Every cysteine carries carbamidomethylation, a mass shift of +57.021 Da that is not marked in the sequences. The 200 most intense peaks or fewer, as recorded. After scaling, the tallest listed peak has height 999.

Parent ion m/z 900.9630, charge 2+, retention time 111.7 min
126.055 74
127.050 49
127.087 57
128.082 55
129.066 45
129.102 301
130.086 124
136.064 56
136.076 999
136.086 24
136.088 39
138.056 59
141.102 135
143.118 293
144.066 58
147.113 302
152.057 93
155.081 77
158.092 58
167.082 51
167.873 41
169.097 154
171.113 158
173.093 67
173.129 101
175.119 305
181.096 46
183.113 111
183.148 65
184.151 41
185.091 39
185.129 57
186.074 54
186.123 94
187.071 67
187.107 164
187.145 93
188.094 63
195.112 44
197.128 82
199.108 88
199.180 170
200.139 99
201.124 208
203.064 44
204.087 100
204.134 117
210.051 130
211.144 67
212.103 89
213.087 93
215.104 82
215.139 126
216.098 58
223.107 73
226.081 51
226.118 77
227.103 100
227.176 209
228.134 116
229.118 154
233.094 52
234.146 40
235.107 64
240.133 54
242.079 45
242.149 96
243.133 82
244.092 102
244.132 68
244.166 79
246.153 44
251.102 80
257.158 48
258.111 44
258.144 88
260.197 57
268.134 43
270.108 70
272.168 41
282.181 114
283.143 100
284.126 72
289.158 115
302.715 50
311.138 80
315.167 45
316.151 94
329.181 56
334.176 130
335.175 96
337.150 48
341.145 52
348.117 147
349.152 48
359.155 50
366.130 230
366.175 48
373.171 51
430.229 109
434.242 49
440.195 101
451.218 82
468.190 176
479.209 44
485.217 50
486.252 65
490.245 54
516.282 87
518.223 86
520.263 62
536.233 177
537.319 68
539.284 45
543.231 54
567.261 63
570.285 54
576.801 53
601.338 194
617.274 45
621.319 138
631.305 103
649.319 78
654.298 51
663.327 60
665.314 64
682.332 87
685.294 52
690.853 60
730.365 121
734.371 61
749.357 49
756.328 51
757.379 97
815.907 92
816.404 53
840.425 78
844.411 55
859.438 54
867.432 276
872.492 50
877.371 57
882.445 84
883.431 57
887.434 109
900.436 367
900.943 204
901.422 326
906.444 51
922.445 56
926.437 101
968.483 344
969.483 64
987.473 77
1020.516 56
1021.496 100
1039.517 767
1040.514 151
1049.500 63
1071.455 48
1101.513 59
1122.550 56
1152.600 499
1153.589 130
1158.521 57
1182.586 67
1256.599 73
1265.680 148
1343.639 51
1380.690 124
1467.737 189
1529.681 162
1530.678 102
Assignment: GIYSDIIATHESRPEI, probability 99%
Modified residues: none
Chemical formula: C79H125N21O27
Precursor mass error: +3.4 ppm
Explained intensity: 33%
Bonds covered: 10 of 15
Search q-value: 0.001
Observed mass: 1799.911 Da
Order taken from the database: G1-I2, S12-I16
Explained peaks: {"136.076": "Imm-Y", "143.118": "a2", "171.113": "b2", "243.133": "y2-H2O", "316.151": "int SDI", "334.176": "b3", "348.117": "int YSD-H2O", "366.130": "int YSD", "518.223": "b5-H2O", "520.263": "y9^2+", "536.233": "b5", "576.801": "y10^2+", "601.338": "y5", "631.305": "b6-H2O", "649.319": "b6", "690.853": "y12^2+", "730.365": "y6", "734.371": "y13^2+", "815.907": "y14^2+", "816.404": "y14^2+ 13C", "867.432": "y7", "968.483": "y8", "969.483": "y8 13C", "1021.496": "y9-H2O", "1039.517": "y9", "1040.514": "y9 13C", "1152.600": "y10", "1182.586": "b11-H2O", "1265.680": "y11", "1380.690": "y12", "1467.737": "y13"}

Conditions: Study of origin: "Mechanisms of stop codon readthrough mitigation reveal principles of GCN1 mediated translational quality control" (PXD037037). Organisms in this study: Caenorhabditis elegans and Homo sapiens. The proteins were cleaved with trypsin. MS instrument: Q Exactive HF | fragmentation: HCD.